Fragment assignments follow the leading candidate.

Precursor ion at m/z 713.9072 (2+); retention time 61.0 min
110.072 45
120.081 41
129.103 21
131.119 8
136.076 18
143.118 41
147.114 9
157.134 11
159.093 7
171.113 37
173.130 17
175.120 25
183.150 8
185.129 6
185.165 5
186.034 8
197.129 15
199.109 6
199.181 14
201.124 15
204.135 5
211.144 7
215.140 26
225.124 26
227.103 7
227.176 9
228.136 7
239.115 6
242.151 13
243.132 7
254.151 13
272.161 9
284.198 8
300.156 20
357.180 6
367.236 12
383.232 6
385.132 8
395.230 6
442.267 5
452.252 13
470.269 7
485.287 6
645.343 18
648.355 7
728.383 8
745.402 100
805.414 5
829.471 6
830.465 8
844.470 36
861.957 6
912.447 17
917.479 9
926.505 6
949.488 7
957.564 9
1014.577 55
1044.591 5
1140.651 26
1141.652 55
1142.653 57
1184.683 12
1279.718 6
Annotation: y(7) (745.402); y(10) (1014.577); y(8) (844.470); a(2) (215.140); b(2)-H2O (225.124); y(1) (175.120); b(3) (300.156); imm(Y) (136.076); int GPV (254.151); b(5)-H2O (452.252); y(12) (1184.683); int GIVP (367.236); y(9) (957.564); a(3) (272.161); int LGI (284.198); y(7)-NH3 (728.383); y(6) (648.355); b(2) (243.132); int GIG (228.136); y(5) (485.287); b(4)-H2O (395.230)
Best match: ELGIGIVPYGPVGR (near certain)
Modifications: none
Molecular formula: C66H107N17O18
Monoisotopic mass: 1425.7980 Da
Matched intensity: 40%
Bonds covered: 9 of 13

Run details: Cleavage enzyme: trypsin. Tandem mass spectra were obtained by HCD.